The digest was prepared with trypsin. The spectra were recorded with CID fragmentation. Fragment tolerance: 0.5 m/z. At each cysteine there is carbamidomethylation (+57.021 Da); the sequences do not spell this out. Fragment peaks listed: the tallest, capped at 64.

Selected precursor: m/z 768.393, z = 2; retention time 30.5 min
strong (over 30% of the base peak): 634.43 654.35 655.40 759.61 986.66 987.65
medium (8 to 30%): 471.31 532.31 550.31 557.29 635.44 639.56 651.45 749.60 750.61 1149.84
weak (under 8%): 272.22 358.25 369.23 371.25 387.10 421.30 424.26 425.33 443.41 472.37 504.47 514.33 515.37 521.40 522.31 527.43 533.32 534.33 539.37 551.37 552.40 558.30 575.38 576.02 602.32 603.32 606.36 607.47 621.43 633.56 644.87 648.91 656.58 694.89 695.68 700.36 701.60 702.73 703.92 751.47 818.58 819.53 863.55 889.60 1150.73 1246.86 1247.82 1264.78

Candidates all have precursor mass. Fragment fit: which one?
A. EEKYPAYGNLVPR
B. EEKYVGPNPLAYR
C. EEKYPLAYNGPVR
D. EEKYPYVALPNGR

Answer: A, EEKYPAYGNLVPR. Per candidate, the matched b and y ions number 13 for A, 9 for B, 9 for C and 9 for D.

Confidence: 0.99
Fragment annotation: y2 (272.22); y3 (371.25); y7 (818.58); y8 (889.60); y9 (986.66); y10 (1149.84); y10 2+ (575.38); y11 2+ (639.56); b4 (550.31); b11 (1264.78); b3-H2O (369.23); b4-H2O (532.31); b6-H2O (700.36); b7-H2O (863.55); a4 (522.31); precursor-H2O 2+ (759.61); b4 13C (551.37); y7 13C (819.53); y9 13C (987.65); y10 13C (1150.73)